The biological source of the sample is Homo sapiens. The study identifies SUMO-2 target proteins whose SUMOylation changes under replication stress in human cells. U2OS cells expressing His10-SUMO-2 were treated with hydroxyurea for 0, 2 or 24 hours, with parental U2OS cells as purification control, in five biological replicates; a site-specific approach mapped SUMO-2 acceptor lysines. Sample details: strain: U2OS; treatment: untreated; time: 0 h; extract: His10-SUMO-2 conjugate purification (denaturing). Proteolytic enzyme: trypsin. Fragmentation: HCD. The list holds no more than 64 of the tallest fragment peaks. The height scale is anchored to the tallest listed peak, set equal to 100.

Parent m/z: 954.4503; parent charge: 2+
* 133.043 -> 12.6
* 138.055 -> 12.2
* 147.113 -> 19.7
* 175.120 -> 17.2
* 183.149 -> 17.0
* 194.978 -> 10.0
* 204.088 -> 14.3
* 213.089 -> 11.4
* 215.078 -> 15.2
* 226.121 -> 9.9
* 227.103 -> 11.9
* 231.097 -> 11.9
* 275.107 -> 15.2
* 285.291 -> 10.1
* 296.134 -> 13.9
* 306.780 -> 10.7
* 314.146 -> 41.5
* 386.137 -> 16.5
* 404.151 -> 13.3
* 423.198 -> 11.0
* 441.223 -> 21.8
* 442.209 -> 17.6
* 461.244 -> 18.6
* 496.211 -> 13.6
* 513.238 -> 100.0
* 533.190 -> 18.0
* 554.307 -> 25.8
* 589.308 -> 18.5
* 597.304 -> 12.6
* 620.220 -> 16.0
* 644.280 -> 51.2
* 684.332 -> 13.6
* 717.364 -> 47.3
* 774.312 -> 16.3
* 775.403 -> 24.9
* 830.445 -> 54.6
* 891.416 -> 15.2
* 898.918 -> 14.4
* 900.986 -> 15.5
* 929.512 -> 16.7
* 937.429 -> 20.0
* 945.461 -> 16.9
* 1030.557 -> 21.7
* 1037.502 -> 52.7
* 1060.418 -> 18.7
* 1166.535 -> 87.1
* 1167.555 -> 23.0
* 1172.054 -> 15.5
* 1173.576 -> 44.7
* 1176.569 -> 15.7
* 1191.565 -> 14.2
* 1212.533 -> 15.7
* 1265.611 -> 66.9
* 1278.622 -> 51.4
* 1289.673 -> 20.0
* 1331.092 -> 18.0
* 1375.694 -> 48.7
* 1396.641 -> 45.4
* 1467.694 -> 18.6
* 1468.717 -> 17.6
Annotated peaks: y1 +R (175.120), y4 +SAQ (461.244), y5 +Q (589.308), y7 +SV (775.403), y9 +FD (1037.502), y10 +E (1166.535), y11 +V (1265.611), y12 +M (1396.641), y13 +A (1467.694), b4-H2O (423.198), precursor-H2O 2+ (945.461)
Matches:
  (ac)-NGVQAMVEFDSVQSAQR (confident, 99%)
Modified residues: acetylation on the N-terminus | Error: +0.9 ppm | Bond coverage: 9 of 16 | Species: Homo sapiens | Measured neutral mass: 1906.886 Da